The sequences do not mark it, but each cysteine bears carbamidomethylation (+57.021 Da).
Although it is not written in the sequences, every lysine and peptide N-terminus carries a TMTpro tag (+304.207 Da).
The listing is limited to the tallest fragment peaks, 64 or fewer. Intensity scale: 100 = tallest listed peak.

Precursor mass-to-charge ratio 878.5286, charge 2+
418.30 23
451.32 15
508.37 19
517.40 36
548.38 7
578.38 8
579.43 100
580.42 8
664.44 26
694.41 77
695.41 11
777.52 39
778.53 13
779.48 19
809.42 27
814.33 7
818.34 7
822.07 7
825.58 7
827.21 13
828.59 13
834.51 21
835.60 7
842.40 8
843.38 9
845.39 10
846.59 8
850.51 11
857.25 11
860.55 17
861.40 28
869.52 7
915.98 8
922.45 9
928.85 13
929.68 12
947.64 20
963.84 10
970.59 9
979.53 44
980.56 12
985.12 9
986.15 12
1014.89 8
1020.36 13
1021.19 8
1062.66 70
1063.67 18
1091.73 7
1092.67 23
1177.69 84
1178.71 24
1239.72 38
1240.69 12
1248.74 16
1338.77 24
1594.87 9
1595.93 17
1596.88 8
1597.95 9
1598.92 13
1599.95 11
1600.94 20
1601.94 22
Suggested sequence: LVFLGLDN[Deamidated]AGK
Estimated probability: 99%
Not ruled out: n/a
Calculated mass: 1755.0428 Da | Share of listed intensity explained: 67% | Stretches of unproven order: none
Fragment annotation:
m/z 451.32: y1 +K
m/z 508.37: y2 +G
m/z 579.43: y3 +A
m/z 694.41: y4 +N[Deamidated]
m/z 809.42: y5 +D
m/z 922.45: y6 +L
m/z 979.53: y7 +G
m/z 1092.67: y8 +L
m/z 1239.72: y9 +F
m/z 1338.77: y10 +V
m/z 418.30: b1 +L
m/z 517.40: b2 +V
m/z 664.44: b3 +F
m/z 777.52: b4 +L
m/z 834.51: b5 +G
m/z 947.64: b6 +L
m/z 1062.66: b7 +D
m/z 1177.69: b8 +N[Deamidated]
m/z 1248.74: b9 +A
m/z 869.52: p-18^2+
m/z 580.42: y3 isotope
m/z 695.41: y4 isotope
m/z 778.53: b4 isotope
m/z 835.60: b5 isotope
m/z 980.56: y7 isotope
m/z 1063.67: b7 isotope
m/z 1178.71: b8 isotope
m/z 1240.69: y9 isotope

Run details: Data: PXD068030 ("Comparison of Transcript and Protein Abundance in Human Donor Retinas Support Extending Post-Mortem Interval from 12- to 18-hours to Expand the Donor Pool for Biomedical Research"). Organism: Homo sapiens. Experimental condition: material: retina (macular punch inferior to fovea); mixed in multiplex: post-mortem interval 12 h and 18 h, 7 donors; fraction: high pH fraction 33% acetonitrile. The digestion used trypsin. The spectra come from Orbitrap Eclipse, and fragmentation was by CID. Low-resolution MS/MS; allow 0.5 m/z on fragment masses.